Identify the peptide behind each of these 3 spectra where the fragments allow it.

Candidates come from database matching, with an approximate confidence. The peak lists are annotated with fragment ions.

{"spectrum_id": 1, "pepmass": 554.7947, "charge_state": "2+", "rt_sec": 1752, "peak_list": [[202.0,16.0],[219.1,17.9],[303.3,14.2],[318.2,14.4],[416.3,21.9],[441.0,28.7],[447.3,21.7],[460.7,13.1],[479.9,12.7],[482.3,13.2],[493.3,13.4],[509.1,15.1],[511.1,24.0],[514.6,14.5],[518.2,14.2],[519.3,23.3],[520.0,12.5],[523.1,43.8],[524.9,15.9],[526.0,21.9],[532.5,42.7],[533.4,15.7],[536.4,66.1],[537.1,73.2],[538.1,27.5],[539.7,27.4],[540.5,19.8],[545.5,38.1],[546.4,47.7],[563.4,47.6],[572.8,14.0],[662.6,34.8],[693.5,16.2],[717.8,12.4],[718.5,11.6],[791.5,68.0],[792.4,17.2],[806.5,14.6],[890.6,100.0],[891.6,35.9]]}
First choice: not identified
Observed mass: 1107.575 Da

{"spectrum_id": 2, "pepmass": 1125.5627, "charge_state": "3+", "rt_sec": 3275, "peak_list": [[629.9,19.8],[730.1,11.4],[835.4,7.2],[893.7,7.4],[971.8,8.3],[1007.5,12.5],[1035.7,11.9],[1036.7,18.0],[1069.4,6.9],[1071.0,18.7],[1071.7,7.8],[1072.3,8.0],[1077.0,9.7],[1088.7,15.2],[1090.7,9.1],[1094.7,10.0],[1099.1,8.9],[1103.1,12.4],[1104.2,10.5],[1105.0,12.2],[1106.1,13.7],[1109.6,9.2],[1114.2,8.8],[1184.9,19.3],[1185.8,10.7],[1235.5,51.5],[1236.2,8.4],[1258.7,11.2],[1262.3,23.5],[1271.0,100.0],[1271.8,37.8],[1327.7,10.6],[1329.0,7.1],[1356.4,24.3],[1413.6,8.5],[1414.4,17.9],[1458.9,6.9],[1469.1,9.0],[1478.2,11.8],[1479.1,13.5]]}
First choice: no peptide assigned
Observed mass: 3373.666 Da

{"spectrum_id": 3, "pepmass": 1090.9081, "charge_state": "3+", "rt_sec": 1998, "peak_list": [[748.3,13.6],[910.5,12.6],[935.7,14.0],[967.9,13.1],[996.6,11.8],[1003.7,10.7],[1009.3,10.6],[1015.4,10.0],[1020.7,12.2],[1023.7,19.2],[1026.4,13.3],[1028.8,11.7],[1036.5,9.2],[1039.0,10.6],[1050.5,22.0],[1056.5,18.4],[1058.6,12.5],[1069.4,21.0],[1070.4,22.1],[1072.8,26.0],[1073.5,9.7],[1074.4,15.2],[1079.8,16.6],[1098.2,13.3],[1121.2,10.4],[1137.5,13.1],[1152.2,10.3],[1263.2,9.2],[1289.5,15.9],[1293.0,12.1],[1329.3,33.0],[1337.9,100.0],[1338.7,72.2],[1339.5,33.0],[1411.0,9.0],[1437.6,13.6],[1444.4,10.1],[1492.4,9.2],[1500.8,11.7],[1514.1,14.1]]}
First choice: not identified
Observed mass: 3269.702 Da

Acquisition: Peptides were produced with trypsin as the protease. Fragment spectra were generated by CID and measured on LTQ Orbitrap Elite. MS2 resolution: low (0.5 m/z tolerance).